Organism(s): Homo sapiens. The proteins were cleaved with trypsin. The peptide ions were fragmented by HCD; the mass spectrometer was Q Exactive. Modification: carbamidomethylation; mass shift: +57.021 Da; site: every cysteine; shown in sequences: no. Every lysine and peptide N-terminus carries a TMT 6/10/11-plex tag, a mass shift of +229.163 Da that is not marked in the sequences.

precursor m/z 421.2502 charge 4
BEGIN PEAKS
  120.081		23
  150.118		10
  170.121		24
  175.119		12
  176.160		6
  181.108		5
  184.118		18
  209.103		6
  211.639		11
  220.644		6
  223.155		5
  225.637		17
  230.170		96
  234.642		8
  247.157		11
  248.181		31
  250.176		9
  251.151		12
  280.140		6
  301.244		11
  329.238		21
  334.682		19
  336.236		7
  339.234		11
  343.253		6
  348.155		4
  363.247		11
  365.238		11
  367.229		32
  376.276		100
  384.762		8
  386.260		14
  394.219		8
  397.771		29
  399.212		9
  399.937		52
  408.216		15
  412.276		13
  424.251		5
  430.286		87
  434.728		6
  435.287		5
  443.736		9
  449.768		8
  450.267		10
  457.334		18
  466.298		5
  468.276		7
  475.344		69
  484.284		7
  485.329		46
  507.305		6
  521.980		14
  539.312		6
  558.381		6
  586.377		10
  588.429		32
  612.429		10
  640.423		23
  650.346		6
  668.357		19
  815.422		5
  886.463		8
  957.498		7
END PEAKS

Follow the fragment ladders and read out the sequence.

The precursor at m/z 421.2502, charge 4+, has a neutral mass of 1680.972 Da.

y ladder as read from the C-terminus, with water plus a proton (19.018) as the base:
y1 376.276: +357.258 = K(+229.16)
y2 475.344: +99.068 = V
y3 588.429: +113.085 = L/I
Delta (MH+ - last y): 1093.55 = residues left unassigned

Reading the b ions from the N-terminus, with a proton (1.007) as the start:
b1 367.229: +366.222 = H with the terminal +229.16
b2 468.276: +101.047 = T
b3 539.312: +71.036 = A
b4 668.357: +129.045 = E
b5 815.422: +147.065 = F
b6 886.463: +71.041 = A
b7 957.498: +71.035 = A

From b 957.498, y 588.429 and the neutral mass: 137.06 = H

The spectrum is assigned to HTAEFAAHLVK, calculated mass 1680.972 Da. Caveat: nothing in these steps tells L from I.

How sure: 99%
Assigned peaks: imm F at 120.081, b1^2 at 184.118, b2-H2O^2 at 225.637, tag ion at 230.170, b2^2 at 234.642, internal AAH at 280.140, b4^2 at 334.682, a1 at 339.234, internal AEF at 348.155, y4^2 at 363.247, b1 at 367.229, y1 at 376.276, b5-H2O^2 at 399.212, b5^2 at 408.216, b6-H2O^2 at 434.728, b6^2 at 443.736, b2-H2O at 450.267, y2-H2O at 457.334, b2 at 468.276, y2 at 475.344, b3 at 539.312, y3 at 588.429, b4-H2O at 650.346, b4 at 668.357, b5 at 815.422, b6 at 886.463, b7 at 957.498